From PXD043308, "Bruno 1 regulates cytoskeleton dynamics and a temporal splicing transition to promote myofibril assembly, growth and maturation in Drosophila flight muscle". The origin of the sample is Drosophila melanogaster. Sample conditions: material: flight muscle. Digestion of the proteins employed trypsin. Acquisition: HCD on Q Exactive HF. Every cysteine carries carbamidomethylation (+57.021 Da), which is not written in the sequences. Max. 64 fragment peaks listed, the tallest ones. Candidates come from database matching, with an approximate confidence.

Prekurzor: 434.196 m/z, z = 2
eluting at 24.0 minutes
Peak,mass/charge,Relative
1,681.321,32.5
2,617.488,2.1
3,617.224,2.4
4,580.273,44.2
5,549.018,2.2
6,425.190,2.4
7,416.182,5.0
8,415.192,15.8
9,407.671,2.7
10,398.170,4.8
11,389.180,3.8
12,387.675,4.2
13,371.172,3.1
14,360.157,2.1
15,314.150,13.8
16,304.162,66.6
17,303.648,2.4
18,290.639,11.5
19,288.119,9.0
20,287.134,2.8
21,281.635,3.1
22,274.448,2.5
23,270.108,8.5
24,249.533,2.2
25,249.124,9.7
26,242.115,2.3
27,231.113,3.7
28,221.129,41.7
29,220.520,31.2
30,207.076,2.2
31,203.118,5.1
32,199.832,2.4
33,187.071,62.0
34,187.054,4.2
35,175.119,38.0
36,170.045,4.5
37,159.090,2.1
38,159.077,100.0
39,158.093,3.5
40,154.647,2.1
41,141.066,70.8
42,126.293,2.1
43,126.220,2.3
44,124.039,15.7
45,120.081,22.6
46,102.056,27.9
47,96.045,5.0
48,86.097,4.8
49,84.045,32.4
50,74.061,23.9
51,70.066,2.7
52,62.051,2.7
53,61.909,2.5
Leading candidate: GETFEER (0.90)
Calculated mass: 866.3770 Da | Matched intensity: 73% | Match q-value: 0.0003 | From protein: Stretchin-Mlck, isoform R (Strn-Mlck, A1ZA73) | Protein positions: 305-311 | Species: Drosophila melanogaster | Precursor neutral mass: 866.377 Da
Fragment assignments: 74.061: immonium T, 84.045: immonium E-H2O, 102.056: immonium E, 120.081: immonium F, 158.093: y1-NH3, 159.077: a2, 175.119: y1, 187.071: b2, 221.129: internal TF-CO, 231.113: internal TF-H2O, 249.124: internal TF, 270.108: b3-H2O, 281.635: y4-H2O++, 287.134: y2-NH3, 288.119: b3, 290.639: y4++, 304.162: y2, 415.192: y3-H2O, 416.182: y3-NH3, 425.190: prec-H2O++, 580.273: y4, 681.321: y5